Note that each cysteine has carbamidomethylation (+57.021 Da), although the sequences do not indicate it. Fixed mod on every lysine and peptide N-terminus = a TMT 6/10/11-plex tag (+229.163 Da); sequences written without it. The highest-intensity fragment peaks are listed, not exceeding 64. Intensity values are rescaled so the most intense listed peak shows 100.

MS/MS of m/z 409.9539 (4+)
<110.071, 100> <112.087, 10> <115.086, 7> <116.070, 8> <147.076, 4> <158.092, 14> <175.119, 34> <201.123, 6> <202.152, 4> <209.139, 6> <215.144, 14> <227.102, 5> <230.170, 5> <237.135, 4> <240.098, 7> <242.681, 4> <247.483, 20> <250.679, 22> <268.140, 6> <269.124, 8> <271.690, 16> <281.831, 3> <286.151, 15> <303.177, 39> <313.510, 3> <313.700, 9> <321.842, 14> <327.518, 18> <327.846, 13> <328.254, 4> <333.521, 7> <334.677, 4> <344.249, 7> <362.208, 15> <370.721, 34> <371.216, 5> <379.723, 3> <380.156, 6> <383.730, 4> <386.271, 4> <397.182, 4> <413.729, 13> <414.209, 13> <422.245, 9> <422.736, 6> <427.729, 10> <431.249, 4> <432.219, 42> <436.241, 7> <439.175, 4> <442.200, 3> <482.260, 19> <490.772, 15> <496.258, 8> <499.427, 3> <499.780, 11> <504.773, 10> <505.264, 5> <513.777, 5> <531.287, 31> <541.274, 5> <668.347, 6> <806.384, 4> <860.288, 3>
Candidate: RRES(+79.97)MHVEQR 99%
Molecular formula: C60[13C]4H111N23[15N]O22PS
Theoretical neutral mass: 1635.7868 Da
Backbone bonds with an ion: 7 of 9
Protein: Calpain-15 (CAPN15, O75808)
Location: 453-462
Organism: Homo sapiens
Neutral mass: 1635.786 Da
Residues the ladder does not order: E3-M5
Peak labels: 110.071 -> H immonium, 112.087 -> R-NH3 immonium, 158.092 -> y1-NH3, 175.119 -> y1, 209.139 -> int(HV-CO), 230.170 -> intact tag, 237.135 -> int(HV), 271.690 -> b2(2+), 286.151 -> y2-NH3, 303.177 -> y2, 334.677 -> y5(2+), 370.721 -> b4-H3PO4(2+), 386.271 -> b1, 414.209 -> y3-H2O, 432.219 -> y3, 436.241 -> b5-H3PO4(2+), 504.773 -> b6-H3PO4(2+), 531.287 -> y4, 668.347 -> y5

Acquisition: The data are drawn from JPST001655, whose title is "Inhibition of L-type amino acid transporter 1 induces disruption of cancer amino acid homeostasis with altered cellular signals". The sample was taken from Homo sapiens. Phosphoproteomics of three human biliary tract cancer cell lines treated briefly with the LAT1 inhibitor JPH203 versus untreated controls. Cells were treated for 15 or 30 minutes to find immediate phosphorylation signaling changes. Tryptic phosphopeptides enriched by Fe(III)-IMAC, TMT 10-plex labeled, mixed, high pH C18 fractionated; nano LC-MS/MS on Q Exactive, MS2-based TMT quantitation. Conditions of this sample: material: biliary tract cancer cells; strain: KKU-100; time: 30 min; extract: Fe(III)-IMAC phosphopeptide enrichment. Proteolytic enzyme: trypsin. Measurements were performed with Q Exactive as the instrument.